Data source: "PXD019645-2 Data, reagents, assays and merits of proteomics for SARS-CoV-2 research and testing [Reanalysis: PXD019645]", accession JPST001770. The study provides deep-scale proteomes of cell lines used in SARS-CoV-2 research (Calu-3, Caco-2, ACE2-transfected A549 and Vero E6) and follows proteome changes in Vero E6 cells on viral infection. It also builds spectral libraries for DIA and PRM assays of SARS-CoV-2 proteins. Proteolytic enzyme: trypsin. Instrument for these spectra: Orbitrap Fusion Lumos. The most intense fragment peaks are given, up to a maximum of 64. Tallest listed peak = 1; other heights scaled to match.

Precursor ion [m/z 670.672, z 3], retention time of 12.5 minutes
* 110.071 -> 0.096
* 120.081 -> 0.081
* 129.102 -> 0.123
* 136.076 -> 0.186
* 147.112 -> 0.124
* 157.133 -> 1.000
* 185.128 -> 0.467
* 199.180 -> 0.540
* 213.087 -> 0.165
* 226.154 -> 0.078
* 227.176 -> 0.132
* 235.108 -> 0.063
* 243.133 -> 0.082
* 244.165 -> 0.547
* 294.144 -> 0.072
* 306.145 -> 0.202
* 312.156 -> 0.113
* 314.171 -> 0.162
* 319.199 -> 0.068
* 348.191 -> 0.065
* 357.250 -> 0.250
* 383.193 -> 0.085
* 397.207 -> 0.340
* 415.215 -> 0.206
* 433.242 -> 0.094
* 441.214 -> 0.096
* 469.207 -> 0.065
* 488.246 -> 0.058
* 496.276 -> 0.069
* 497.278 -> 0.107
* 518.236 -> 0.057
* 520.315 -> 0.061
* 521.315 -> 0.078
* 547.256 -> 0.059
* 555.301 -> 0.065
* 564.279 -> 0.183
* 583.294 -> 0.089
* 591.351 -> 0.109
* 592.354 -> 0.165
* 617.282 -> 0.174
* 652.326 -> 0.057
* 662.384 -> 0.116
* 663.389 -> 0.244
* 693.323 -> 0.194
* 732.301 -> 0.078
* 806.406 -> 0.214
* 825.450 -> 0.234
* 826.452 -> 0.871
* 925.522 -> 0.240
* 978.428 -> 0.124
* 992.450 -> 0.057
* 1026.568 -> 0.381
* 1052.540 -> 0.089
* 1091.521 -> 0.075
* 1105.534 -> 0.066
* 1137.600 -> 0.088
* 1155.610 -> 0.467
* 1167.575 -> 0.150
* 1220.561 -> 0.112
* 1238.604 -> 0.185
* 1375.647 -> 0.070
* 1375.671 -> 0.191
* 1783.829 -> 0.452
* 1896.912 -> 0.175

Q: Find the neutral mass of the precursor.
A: First m/z − 1.00728, then × 3: 2008.994 Da.

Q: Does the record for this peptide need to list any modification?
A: No modification to report.

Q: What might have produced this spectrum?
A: LLGYSTHADFVLEMNTAK - 0.99

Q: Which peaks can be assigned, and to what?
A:
| m/z | ion |
|---|---|
| 147.112 | y1 |
| 319.199 | y3 |
| 433.242 | y4 |
| 564.279 | y5 |
| 693.323 | y6 |
| 806.406 | y7 |
| 1052.540 | y9 |
| 1167.575 | y10 |
| 1238.604 | y11 |
| 1375.671 | y12 |
| 1783.829 | y16 |
| 1896.912 | y17 |
| 227.176 | b2 |
| 1105.534 | b10 |
| 129.102 | y1-H2O |
| 547.256 | y5-NH3 |
| 199.180 | a2 |
| 110.071 | imm H |
| 120.081 | imm F |
| 136.076 | imm Y |

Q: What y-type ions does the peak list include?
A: y1, y3, y4, y5, y6, y7, y9, y10, y11, y12, y16 and y17.

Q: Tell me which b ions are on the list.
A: b2 and b10.

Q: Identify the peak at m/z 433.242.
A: mz=433.242; ion=y4; description=the last 4 residues (NTAK), charge 1+